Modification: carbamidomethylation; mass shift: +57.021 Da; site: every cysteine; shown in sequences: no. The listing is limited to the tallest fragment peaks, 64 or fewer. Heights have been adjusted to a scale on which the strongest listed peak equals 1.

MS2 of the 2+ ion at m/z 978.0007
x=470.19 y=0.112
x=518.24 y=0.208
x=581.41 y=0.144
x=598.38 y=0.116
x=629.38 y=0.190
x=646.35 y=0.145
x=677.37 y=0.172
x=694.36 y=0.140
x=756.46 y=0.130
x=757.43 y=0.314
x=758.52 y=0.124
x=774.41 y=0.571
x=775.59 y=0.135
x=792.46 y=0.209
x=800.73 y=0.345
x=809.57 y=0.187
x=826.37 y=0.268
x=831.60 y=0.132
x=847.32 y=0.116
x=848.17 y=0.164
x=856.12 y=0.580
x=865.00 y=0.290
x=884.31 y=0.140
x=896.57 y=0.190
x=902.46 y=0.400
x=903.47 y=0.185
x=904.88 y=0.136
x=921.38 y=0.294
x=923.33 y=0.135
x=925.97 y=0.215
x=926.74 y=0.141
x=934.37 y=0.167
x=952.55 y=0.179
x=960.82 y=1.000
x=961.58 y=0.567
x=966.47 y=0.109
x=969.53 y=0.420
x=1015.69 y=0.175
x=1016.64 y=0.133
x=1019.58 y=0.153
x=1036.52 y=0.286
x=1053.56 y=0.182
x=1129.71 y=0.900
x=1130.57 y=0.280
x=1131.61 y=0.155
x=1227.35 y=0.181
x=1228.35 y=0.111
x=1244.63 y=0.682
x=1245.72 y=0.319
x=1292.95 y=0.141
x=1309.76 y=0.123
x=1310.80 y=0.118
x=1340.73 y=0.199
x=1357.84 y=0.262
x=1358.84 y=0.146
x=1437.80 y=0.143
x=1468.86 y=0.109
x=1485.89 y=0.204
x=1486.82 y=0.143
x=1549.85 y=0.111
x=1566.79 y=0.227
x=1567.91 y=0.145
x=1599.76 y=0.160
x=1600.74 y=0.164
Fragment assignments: 470.19: b4, 518.24: y4, 598.38: b5, 646.35: y5, 694.36: b6-17, 774.41: y6, 775.59: y6+i, 800.73: y13^2, 826.37: b7, 902.46: y7, 903.47: y7+i, 1015.69: y8, 1016.64: y8+i, 1036.52: b9-17, 1053.56: b9, 1129.71: y9, 1130.57: y9+i, 1244.63: y10, 1245.72: y10+i, 1309.76: b11, 1310.80: b11+i, 1340.73: y11-17, 1357.84: y11, 1358.84: y11+i, 1437.80: b12, 1485.89: y12, 1486.82: y12+i, 1549.85: b13-17, 1566.79: b13, 1567.91: b13+i, 1599.76: y13, 1600.74: y13+i
Peptide candidates:
1) NLQNQIDNLKQQEQNK 99%
Modified residues: none
Formula: C80H135N27O30
Precursor error: +0.0 ppm
Share of listed intensity explained: 51%
Cleavages seen: 11 of 15
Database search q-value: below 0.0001
Protein: Uncharacterized protein (NWMN_2332, A0A0H3KAC7)
Organism: Staphylococcus aureus
Stretches of unproven order: N1-Q3, Q14-K16

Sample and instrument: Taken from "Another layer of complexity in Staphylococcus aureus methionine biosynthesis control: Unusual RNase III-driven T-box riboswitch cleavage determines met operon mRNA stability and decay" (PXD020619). The sample derives from Staphylococcus aureus subsp. aureus str. Newman. Sample conditions: strain: Newman; material: cells; medium: chemically defined medium without methionine; treatment: methionine addition after methionine deprivation; dose: 10 mM methionine; time: 240 min after methionine addition; method: Orbitrap Elite, label-free. The proteins had been digested by trypsin. These are CID spectra. Fragment masses are of low resolution, good to about 0.5 m/z.